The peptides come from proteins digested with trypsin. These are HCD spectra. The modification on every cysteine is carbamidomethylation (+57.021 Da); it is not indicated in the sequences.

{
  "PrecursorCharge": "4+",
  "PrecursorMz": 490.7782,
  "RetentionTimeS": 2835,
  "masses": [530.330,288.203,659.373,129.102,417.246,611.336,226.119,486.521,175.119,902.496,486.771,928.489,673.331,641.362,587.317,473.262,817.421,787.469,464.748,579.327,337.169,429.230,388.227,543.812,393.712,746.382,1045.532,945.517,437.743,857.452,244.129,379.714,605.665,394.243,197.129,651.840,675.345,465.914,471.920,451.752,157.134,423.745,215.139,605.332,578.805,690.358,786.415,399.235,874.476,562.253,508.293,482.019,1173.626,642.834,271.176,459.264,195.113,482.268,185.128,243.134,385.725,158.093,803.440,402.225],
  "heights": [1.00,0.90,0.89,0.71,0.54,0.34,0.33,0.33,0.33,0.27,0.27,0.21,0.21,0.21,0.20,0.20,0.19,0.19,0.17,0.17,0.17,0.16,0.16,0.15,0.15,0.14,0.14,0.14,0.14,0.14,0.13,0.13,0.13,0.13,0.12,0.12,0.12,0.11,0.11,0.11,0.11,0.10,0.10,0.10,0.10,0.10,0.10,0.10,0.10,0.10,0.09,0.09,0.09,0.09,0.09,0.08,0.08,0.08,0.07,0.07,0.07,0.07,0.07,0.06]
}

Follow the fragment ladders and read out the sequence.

Taking the precursor at m/z 490.7782 with its charge of 4+, we get a neutral mass of 1959.084 Da.

y ions, from the C-terminus, starting at water plus a proton (19.018):
y1 175.119: +156.101 = R
y2 288.203: +113.084 = L/I
y3 417.246: +129.043 = E
y4 530.330: +113.084 = L/I
y5 659.373: +129.043 = E
y6 787.469: +128.096 = K
y7 902.496: +115.027 = D
Spacing between the final y ion and MH+: 1057.59 = residues left unassigned

b ions read from the N-terminal end; the starting point is a proton (1.007):
b? 690.358: +689.351 = residues left unassigned
b? 803.440: +113.082 = L/I
b? 874.476: +71.036 = A
b? 945.517: +71.041 = A
b? 1173.626: +228.109 = a gap that may be D + L/I, or E + V, or M + P (this step gives no order)

From b 945.517, y 902.496 and the neutral mass: 113.09 = L/I

So far the sequence reads [689.351 Da]LAALDKELELR, with masses in place of the unread parts. I and L are not distinguished.

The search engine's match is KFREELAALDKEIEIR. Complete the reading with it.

- KFREE: calculated 689.350, observed 689.351
The whole peptide comes to 1959.079 Da, against 1959.084 measured.

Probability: 99%
Peak assignments: 530.330 y4, 288.203 y2, 659.373 y5, 417.246 y3, 611.336 y15+++, 486.521 prec-NH3++++, 175.119 y1, 902.496 y7, 486.771 prec-NH3++++ isotope, 928.489 b8-NH3, 673.331 b5-NH3, 641.362 y5-H2O, 587.317 b10++, 473.262 b8++, 787.469 y6, 464.748 b8-NH3++, 579.327 y10++, 337.169 b5-NH3++, 429.230 b7-NH3++, 543.812 y9++, 393.712 b6-NH3++, 945.517 b8, 437.743 b7++, 857.452 b7-NH3, 244.129 int(DK), 451.752 y7++, 157.134 int(LA-CO), 215.139 int(EL-CO), 578.805 b10-NH3++, 690.358 b5, 786.415 b6-NH3, 399.235 y3-H2O, 874.476 b7, 508.293 y8++, 1173.626 b10, 271.176 y2-NH3, 185.128 int(LA), 243.134 int(EL), 385.725 y6-NH3++, 158.093 y1-NH3, 803.440 b6, 402.225 b6++